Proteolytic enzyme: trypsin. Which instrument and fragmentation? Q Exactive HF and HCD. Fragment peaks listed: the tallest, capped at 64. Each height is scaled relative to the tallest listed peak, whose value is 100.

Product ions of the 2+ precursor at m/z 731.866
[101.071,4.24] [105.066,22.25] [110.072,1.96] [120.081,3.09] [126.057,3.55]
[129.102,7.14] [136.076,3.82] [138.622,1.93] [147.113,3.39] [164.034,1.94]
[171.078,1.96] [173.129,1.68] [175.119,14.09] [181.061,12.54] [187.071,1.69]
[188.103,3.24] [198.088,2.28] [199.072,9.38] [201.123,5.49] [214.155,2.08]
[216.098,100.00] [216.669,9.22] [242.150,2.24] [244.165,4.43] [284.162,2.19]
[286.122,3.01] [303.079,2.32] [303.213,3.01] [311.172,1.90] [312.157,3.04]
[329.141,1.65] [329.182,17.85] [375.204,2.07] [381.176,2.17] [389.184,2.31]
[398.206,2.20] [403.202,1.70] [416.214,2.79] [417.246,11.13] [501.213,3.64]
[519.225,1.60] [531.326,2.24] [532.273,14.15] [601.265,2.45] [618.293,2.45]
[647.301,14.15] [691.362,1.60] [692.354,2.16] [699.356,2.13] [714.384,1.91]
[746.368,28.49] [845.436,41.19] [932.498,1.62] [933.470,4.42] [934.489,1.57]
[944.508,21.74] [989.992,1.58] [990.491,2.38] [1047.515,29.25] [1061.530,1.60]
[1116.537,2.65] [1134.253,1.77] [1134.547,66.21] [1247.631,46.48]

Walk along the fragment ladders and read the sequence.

At charge 2+, a precursor m/z of 731.866 gives a neutral mass of 1461.717 Da.

Take water plus a proton (19.018) as the start and read the y series from the C-terminus:
y1 175.119: +156.101 = R
y3 417.246: +242.127 = possibly E + L/I, or K + N (order not shown)
y4 532.273: +115.027 = D
y5 647.301: +115.028 = D
y6 746.368: +99.067 = V
y7 845.436: +99.068 = V
y8 944.508: +99.072 = V
y9 1047.515: +103.007 = C
y10 1134.547: +87.032 = S
y11 1247.631: +113.084 = L/I
Going from the last y ion to the whole peptide (MH+): 215.09 = possibly N + T, or Q + S (order not shown)

We read the b series from the N-terminus, starting from a proton (1.007):
b2 216.098: +215.091 = possibly N + T, or Q + S (order not shown)
b3 329.182: +113.084 = L/I
b4 416.214: +87.032 = S
b5 519.225: +103.011 = C
b6 618.293: +99.068 = V

What the steps support is (215.091 Da)LSCVVVDD(242.127 Da)R; they leave the rest open. L stands for leucine or isoleucine, which have the same mass.

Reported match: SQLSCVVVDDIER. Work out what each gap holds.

SQ accounts for the 215.091 gap (calc. 215.091).
IE accounts for the 242.127 gap (calc. 242.127).
Total: 1461.713 Da calculated, 1461.717 Da from the precursor.

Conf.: 99%
Assignments:
y1	175.119
y3	417.246
y4	532.273
y5	647.301
y6	746.368
y7	845.436
y8	944.508
y9	1047.515
y10	1134.547
y11	1247.631
b2	216.098
b3	329.182
b4	416.214
b5	519.225
b6	618.293
y10-H2O	1116.537
b2-H2O	198.088
b2-NH3	199.072
b3-H2O	311.172
b3-NH3	312.157
b4-H2O	398.206
b5-H2O	501.213
b6-NH3	601.265
b7-H2O	699.356
a2	188.103
int LS-CO	173.129
int LS	201.123
int QL-CO	214.155
int QL	242.150
int SCVV	389.184
int LSCV	403.202
immonium Q	101.071